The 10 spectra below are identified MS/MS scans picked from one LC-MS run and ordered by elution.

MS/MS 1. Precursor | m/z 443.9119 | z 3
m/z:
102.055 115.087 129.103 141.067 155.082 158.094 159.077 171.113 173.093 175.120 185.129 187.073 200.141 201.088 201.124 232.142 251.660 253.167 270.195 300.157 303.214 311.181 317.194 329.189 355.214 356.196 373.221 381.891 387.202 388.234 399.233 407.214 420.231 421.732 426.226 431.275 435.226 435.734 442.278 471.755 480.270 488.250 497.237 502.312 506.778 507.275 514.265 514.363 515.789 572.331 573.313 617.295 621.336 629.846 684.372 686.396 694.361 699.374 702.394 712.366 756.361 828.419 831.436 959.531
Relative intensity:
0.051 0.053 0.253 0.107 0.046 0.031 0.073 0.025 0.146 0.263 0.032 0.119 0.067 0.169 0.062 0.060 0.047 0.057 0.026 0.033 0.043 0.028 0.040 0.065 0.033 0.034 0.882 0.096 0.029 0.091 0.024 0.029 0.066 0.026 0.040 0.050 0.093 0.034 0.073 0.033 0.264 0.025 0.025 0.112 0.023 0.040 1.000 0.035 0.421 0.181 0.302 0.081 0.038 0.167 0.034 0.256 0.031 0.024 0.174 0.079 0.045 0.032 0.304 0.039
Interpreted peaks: y(1) +R = 175.120, y(2) +K = 303.214, y(3) +Q = 431.275, y(4) +A = 502.312, y(4)^2 = 251.660, y(6) +AE = 702.394, y(7) +E = 831.436, y(8) +K = 959.531, y(8)^2 = 480.270, y(9)^2 +A = 515.789, y(10)^2 +I = 572.331, y(10)^3 = 381.891, y(11)^2 +D = 629.846, y(11)^3 = 420.231, b(2) +AD = 187.073, b(3) +I = 300.157, b(7) = 699.374, b(8) +E = 828.419, b(10)^2 +AQ = 514.265, y(1)-NH3 = 158.094, y(7)-H2O^2 = 407.214, y(8)-NH3^2 = 471.755, y(9)-H2O^2 = 506.778, y(9)-NH3^2 = 507.275, y(11)-NH3^2 = 621.336, a(2) = 159.077, int EA-CO = 173.093, int IA = 185.129, int AK = 200.141, int EA = 201.088, Imm-E = 102.055
Shortlist:
  ADIAKEAEAQKR [99%]
Mass error: +6.8 ppm | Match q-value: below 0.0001

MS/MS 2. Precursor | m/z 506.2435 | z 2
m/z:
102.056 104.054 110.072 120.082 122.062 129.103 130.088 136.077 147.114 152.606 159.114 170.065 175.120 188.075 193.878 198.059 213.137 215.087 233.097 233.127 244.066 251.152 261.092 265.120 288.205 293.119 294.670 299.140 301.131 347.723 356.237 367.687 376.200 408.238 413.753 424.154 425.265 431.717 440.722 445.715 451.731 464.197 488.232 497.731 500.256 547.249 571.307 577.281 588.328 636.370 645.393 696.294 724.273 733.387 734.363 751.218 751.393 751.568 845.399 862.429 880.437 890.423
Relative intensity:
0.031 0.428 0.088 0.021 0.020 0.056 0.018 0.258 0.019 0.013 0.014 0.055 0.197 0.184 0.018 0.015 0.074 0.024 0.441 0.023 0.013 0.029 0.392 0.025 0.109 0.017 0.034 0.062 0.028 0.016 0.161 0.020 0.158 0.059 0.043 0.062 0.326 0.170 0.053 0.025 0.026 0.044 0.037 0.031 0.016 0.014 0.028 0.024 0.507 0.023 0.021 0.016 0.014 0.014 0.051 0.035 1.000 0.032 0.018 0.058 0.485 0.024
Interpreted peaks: y(1) +R = 175.120, y(2) +L = 288.205, y(3) +H = 425.265, y(4) +Y = 588.328, y(4)^2 = 294.670, y(5) +Y = 751.393, y(5)^2 = 376.200, y(6) +E = 880.437, y(6)^2 = 440.722, b(2) +ME = 261.092, b(3) +Y = 424.154, y(3)-NH3 = 408.238, y(4)-NH3 = 571.307, y(5)-NH3 = 734.363, y(5)-NH3^2 = 367.687, y(6)-H2O = 862.429, y(6)-H2O^2 = 431.717, a(2) = 233.097, p-NH3^2 = 497.731, int HL = 251.152, int YH = 301.131, int YYH = 464.197, int YYHL = 577.281, Imm-E = 102.056, Imm-M = 104.054, Imm-H = 110.072, Imm-Y = 136.077
Shortlist:
  MEYYHLR [99%]
Mass error: +8.0 ppm | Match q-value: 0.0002

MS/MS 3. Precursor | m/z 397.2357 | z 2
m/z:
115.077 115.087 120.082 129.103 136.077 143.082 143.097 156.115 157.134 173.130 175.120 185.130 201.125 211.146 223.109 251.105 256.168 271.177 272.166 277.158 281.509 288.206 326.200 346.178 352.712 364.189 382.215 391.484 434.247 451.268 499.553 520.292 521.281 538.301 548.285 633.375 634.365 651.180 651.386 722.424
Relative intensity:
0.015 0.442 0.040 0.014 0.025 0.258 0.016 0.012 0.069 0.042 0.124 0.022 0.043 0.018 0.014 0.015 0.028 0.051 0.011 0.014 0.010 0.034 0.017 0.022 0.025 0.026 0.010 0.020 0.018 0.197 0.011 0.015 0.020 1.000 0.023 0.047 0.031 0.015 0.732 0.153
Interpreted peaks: y(1) +R = 175.120, y(2) +L = 288.206, y(3) +Y = 451.268, y(4) +S = 538.301, y(5) +L = 651.386, y(5)^2 = 326.200, y(6) +A = 722.424, b(2) +AA = 143.082, b(3) +L = 256.168, y(2)-NH3 = 271.177, y(3)-NH3 = 434.247, y(4)-H2O = 520.292, y(5)-H2O = 633.375, y(5)-NH3 = 634.365, y(6)-H2O^2 = 352.712, a(2) = 115.087, int AL-CO = 157.134, int LS-CO = 173.130, int AL = 185.130, int LS = 201.125, int SY-CO = 223.109, int SY = 251.105, int YL = 277.158, int LSY-H2O = 346.178, int LSY = 364.189, Imm-Y = 136.077
Shortlist:
  AALSYLR [99%]
Mass error: +9.4 ppm | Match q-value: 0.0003

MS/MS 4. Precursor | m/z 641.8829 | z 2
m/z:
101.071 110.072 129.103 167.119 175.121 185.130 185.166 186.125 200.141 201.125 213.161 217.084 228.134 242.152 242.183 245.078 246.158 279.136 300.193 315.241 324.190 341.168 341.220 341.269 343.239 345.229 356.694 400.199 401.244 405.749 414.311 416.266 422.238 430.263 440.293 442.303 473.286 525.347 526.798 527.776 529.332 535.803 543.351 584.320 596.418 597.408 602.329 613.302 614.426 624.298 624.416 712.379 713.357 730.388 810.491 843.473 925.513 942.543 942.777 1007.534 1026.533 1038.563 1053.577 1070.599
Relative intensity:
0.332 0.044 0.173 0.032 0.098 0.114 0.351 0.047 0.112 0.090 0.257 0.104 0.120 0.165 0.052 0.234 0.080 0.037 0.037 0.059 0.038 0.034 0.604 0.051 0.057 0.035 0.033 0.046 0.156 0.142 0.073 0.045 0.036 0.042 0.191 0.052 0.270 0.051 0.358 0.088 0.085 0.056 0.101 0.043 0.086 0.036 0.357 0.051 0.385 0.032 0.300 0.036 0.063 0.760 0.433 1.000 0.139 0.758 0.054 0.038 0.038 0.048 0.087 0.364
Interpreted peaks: y(1) +R = 175.121, y(2) +A = 246.158, y(3) +V = 345.229, y(4) +A = 416.266, y(5) +G = 473.286, y(6) +E = 602.329, y(7) +Q = 730.388, y(8) +I = 843.473, y(8)^2 = 422.238, y(9) +V = 942.543, y(10) +Q = 1070.599, y(10)^2 = 535.803, b(2) +VL = 213.161, b(3) +Q = 341.220, b(4) +V = 440.293, y(6)-H2O = 584.320, y(7)-H2O = 712.379, y(7)-NH3 = 713.357, y(7)-H2O^2 = 356.694, y(9)-NH3 = 925.513, y(10)-NH3 = 1053.577, y(10)-H2O^2 = 526.798, b(3)-NH3 = 324.190, a(2) = 185.166, int QV-CO = 200.141, int QV = 228.134, int LQ = 242.152, Imm-Q = 101.071
Shortlist:
  VLQVIQEGAVAR [99%]
Mass error: +8.4 ppm | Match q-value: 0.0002

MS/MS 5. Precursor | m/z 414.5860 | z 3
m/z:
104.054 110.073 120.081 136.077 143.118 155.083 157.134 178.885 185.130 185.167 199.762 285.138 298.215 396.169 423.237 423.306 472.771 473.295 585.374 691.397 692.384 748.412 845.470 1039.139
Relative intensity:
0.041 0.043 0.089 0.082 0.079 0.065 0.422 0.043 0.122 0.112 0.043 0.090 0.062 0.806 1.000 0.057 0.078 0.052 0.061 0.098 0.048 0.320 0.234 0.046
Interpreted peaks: y(6) = 691.397, y(7) +G = 748.412, y(8) +P = 845.470, y(8)^2 = 423.237, y(9)^2 +V = 472.771, b(2) +AL = 185.130, b(3) +L = 298.215, a(2) = 157.134, int PG = 155.083, Imm-F = 120.081
Shortlist:
  ALLVPGGFSRPK [90%]
Mass error: +5.6 ppm | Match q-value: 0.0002

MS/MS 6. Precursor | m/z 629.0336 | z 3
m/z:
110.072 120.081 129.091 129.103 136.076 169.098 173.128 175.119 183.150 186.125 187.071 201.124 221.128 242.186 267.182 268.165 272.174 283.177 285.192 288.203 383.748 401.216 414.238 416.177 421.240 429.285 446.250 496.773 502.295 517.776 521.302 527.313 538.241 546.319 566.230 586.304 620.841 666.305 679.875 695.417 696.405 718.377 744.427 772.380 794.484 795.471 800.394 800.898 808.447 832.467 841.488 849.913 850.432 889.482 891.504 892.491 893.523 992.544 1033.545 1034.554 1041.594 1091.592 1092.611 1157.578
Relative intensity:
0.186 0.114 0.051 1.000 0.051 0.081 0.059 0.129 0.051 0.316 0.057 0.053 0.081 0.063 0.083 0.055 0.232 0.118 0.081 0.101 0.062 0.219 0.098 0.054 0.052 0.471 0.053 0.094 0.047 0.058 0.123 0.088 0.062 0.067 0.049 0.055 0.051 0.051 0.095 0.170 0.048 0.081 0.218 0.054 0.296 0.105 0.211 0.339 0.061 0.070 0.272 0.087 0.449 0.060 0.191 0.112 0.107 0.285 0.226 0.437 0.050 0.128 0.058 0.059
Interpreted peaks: y(4) = 429.285, y(7) +DSI = 744.427, y(8) +F = 891.504, y(8)^2 = 446.250, y(9) +T = 992.544, y(9)^2 = 496.773, y(10) +V = 1091.592, y(10)^2 = 546.319, y(13)^2 +PAV = 679.875, b(2) +LK = 242.186, b(5) +EGV = 527.313, b(7) +PA = 695.417, b(8) +V = 794.484, y(1)-H2O = 129.103, int VPA = 268.165, int PGK = 283.177, int KEGV = 414.238, Imm-F = 120.081
Shortlist:
  LKEGVPAVVTFDSIPGKK [90%]
Mass error: +3.7 ppm | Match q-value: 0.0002

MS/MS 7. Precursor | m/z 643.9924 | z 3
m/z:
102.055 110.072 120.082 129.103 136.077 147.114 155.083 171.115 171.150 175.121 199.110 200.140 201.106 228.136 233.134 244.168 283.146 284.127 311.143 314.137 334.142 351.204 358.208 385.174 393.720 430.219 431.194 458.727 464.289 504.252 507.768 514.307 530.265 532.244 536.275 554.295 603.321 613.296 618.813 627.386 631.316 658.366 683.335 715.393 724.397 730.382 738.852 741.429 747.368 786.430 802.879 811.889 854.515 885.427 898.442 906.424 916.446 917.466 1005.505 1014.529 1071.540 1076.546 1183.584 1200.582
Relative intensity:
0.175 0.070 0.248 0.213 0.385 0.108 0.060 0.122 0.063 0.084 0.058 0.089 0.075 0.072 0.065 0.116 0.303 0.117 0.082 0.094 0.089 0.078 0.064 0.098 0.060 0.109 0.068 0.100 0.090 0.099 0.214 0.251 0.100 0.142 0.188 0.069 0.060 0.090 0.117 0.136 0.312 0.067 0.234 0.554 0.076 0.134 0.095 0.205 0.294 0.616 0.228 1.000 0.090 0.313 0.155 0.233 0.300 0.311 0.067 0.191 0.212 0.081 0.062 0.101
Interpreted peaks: y(1) +K = 147.114, y(3) +GF = 351.204, y(4) +L = 464.289, y(6) +GH = 658.366, y(7) +G = 715.393, y(8) +A = 786.430, y(8)^2 = 393.720, y(9) +M = 917.466, y(10) +P = 1014.529, y(10)^2 = 507.768, y(11) +G = 1071.540, y(11)^2 = 536.275, y(12) +E = 1200.582, b(2) +TP = 199.110, b(3) +D = 314.137, b(4) +A = 385.174, b(5) +F = 532.244, b(6) +V = 631.316, b(7) +V = 730.382, b(9) +EG = 916.446, y(1)-H2O = 129.103, y(12)-NH3 = 1183.584, b(6)-H2O = 613.296, b(9)-H2O = 898.442, a(2) = 171.115, a(6) = 603.321, int GP = 155.083, int PDA = 284.127, int DAF = 334.142, int PDAF = 431.194, int PDAFV = 530.265, Imm-E = 102.055, Imm-H = 110.072, Imm-F = 120.082
Shortlist:
  TPDAFVVEGPMAGGHLGFK [98%]
Mass error: +5.1 ppm | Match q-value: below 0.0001
Likely also present: AKFDETVDVALNLGVNPK, 3+, precursor 644.02. Ions: b(2) = 200.140, y(2) = 244.168, y(3) = 358.208, y(6) = 627.386, y(7) = 741.429, y(8) = 854.515, b(8) = 906.424

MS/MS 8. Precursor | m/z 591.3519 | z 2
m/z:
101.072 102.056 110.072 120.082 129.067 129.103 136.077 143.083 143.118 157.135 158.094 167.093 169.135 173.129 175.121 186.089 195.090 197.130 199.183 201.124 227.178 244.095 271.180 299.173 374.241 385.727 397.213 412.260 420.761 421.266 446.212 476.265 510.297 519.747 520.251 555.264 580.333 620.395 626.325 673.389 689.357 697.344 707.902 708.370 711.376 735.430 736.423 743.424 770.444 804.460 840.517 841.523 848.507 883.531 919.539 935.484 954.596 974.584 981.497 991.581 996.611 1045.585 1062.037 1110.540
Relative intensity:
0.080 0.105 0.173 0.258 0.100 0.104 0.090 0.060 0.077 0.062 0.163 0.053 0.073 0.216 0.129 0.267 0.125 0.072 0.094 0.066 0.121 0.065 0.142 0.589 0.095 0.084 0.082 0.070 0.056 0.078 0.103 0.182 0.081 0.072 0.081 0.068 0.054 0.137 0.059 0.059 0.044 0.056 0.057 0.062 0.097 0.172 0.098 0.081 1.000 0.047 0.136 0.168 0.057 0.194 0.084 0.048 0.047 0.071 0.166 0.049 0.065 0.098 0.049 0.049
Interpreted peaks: y(4) = 374.241, y(7) +GLE = 673.389, y(8) +P = 770.444, y(8)^2 = 385.727, y(9) +I = 883.531, y(10) +L = 996.611, b(2) +NA = 186.089, b(3) +L = 299.173, b(4) +I = 412.260, y(1)-H2O = 129.103, a(2) = 158.094, a(3) = 271.180, int PGLE = 397.213, int PGLEI = 510.297, Imm-E = 102.056
Shortlist:
  NALIPGLEIGGK [90%]
Mass error: +6.5 ppm | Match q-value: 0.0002

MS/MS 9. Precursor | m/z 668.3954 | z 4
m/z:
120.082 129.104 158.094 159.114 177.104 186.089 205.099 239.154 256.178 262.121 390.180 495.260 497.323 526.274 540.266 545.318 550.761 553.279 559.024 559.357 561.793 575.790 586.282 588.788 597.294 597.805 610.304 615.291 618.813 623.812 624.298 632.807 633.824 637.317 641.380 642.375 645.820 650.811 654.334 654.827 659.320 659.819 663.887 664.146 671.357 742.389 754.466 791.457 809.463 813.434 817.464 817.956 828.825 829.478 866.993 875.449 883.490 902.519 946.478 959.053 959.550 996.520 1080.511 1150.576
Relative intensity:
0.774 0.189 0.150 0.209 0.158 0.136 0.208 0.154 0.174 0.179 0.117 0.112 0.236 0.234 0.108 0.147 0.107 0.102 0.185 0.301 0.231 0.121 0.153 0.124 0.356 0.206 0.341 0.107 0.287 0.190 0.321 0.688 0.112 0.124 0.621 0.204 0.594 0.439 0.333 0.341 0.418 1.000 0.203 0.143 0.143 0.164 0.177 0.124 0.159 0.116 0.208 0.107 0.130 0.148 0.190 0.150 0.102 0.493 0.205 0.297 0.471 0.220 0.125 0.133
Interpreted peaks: y(4) = 497.323, y(6) +GS = 641.380, y(7) +L = 754.466, y(16)^3 = 559.024, y(24)^3 = 828.825, b(10) = 996.520, b(16)^2 = 817.464, b(16)^3 = 545.318, b(17)^2 +V = 866.993, b(18)^2 +A = 902.519, b(19)^2 +L = 959.053, y(1)-NH3 = 158.094, a(2) = 159.114, p-H2O^4 = 663.887, p-NH3^4 = 664.146, y(16)^3 M+1 = 559.357, b(19)^2 M+1 = 959.550
Shortlist:
  SVLGDGVRPDARPLSIVALLGSPKPR [90%]
Mass error: +6.9 ppm | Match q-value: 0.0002

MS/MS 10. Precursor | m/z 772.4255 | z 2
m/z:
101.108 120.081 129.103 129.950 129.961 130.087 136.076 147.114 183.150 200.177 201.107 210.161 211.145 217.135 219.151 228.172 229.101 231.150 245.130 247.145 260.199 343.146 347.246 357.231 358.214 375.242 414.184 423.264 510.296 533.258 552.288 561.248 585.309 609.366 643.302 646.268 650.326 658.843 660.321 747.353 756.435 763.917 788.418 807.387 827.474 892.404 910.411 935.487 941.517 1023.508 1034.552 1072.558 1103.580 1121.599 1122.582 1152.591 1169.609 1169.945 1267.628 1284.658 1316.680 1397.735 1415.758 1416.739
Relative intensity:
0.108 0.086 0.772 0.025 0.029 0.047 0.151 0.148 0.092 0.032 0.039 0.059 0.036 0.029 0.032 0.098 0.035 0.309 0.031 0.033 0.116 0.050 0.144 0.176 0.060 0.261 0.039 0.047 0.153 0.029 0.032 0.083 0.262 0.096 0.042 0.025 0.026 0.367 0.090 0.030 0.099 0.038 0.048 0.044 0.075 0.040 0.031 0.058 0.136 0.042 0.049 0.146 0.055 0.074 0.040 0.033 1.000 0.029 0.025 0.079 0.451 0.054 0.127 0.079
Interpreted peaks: y(1) +K = 147.114, y(2) +L = 260.199, y(3) +Y = 423.264, y(4) +S = 510.296, y(5) +V = 609.366, y(6) +F = 756.435, y(7) +A = 827.474, y(8) +N = 941.517, y(9) +M = 1072.558, y(10) +P = 1169.609, y(10)^2 = 585.309, y(11) +F = 1316.680, y(11)^2 = 658.843, y(12) +V = 1415.758, b(2) +KV = 228.172, b(3) +F = 375.242, b(7) = 788.418, b(8) +F = 935.487, b(9) +V = 1034.552, b(10) +S = 1121.599, b(11) +Y = 1284.658, b(12) +L = 1397.735, y(1)-H2O = 129.103, y(1)-NH3 = 130.087, y(10)-NH3 = 1152.591, y(11)-NH3^2 = 650.326, b(2)-H2O = 210.161, b(2)-NH3 = 211.145, b(3)-H2O = 357.231, b(3)-NH3 = 358.214, b(10)-H2O = 1103.580, b(10)-H2O^2 = 552.288, b(11)-NH3 = 1267.628, a(1) = 101.108, a(2) = 200.177, a(3) = 347.246, p-NH3^2 = 763.917, int PM-CO = 201.107, int FP-CO = 217.135, int VF-CO = 219.151, int PM = 229.101, int FP = 245.130, int VF = 247.145, int PMN = 343.146, int PMNA = 414.184, int PMNAFV = 660.321, Imm-F = 120.081, Imm-Y = 136.076
Shortlist:
  KVFPMNAFVSYLK [99%]
Mass error: +6.2 ppm | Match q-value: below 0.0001

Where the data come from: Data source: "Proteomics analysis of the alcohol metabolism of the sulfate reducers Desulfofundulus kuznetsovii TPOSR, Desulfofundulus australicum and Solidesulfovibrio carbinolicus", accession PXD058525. Conditions of this sample: material: cells; genotype: wild type; treatment: electron donor: ethanol; dose: 20 mM; medium: sulfate basal medium with cobalt and vitamin B12; time: mid-exponential phase. Protein cleavage by trypsin. Instrument: Orbitrap Exploris 480, HCD.